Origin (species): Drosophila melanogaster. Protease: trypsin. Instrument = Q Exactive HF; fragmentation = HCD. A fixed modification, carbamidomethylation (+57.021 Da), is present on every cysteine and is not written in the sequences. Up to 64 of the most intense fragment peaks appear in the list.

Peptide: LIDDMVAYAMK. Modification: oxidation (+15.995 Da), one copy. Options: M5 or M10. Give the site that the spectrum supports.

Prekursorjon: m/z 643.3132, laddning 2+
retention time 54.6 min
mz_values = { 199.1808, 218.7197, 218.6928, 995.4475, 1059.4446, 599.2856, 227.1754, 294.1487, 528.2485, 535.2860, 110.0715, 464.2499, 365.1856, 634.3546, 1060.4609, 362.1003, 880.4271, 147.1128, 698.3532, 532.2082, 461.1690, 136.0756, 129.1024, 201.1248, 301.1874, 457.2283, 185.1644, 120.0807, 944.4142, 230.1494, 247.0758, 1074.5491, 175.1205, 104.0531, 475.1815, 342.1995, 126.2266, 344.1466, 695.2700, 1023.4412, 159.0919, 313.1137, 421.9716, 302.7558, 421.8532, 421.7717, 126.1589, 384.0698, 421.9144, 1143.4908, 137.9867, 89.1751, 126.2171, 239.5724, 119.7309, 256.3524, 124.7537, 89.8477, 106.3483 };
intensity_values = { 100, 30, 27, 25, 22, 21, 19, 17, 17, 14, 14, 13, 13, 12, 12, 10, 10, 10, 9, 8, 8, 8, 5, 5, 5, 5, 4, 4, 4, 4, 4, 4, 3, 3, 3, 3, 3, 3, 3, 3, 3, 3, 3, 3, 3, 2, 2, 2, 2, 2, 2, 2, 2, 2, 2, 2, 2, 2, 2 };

Localization to M10 is in line with y2 at 294.1487, y4 at 528.2485 and y5 at 599.2856; localization to M5 is not. The modification resides on M10; written in full, LIDDMVAYAM[Oxidation]K.

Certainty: 99%
Annotation: 104.0531 is imm(M), 129.1024 is y1-H2O, 136.0756 is imm(Y), 147.1128 is y1, 199.1808 is a2, 227.1754 is b2, 230.1494 is y2-CH4SO, 247.0758 is int DM, 294.1487 is y2, 301.1874 is y3-CH4SO, 342.1995 is b3, 344.1466 is int IDD, 362.1003 is int DDM, 365.1856 is y3, 457.2283 is b4, 461.1690 is int DDMV, 464.2499 is y4-CH4SO, 528.2485 is y4, 535.2860 is y5-CH4SO, 599.2856 is y5, 634.3546 is y6-CH4SO, 698.3532 is y6, 880.4271 is y8-CH4SO, 944.4142 is y8, 995.4475 is y9-CH4SO, 1059.4446 is y9